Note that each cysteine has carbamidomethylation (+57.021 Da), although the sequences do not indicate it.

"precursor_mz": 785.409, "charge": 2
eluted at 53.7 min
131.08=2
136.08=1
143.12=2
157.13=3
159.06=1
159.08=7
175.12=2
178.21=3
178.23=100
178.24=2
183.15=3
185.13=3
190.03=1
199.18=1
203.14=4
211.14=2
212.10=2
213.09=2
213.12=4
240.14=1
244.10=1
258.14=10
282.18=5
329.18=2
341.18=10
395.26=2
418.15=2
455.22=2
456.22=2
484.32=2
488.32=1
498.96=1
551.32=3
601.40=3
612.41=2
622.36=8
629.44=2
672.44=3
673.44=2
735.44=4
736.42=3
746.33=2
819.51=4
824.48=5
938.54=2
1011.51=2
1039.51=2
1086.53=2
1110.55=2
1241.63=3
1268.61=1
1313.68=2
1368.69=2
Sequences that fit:
1) SAVASSENPDKPIALA - 0.99
Modifications: none; Calculated mass: 1568.8046 Da; Cleavages seen: 8 of 15; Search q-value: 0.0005; Protein's organism: Arabidopsis thaliana; Specificity: one end was not made by the enzyme
What each peak is:
- 258.14: b3
- 159.08: b2
- 824.48: y8
- 203.14: y2
- 185.13: y2-H2O
- 1241.63: y12
- 938.54: y9
- 329.18: b4
- 131.08: a2
- 746.33: b8
- 484.32: y5
- 612.41: y6
- 240.14: b3-H2O

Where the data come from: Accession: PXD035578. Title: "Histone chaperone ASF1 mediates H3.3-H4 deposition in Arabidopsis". Organism: Arabidopsis thaliana. Recorded for this sample: strain: Col-0; method: IP-MS, 140 min gradient, Orbitrap. Peptides were generated by digestion with trypsin. Fragmentation type: HCD.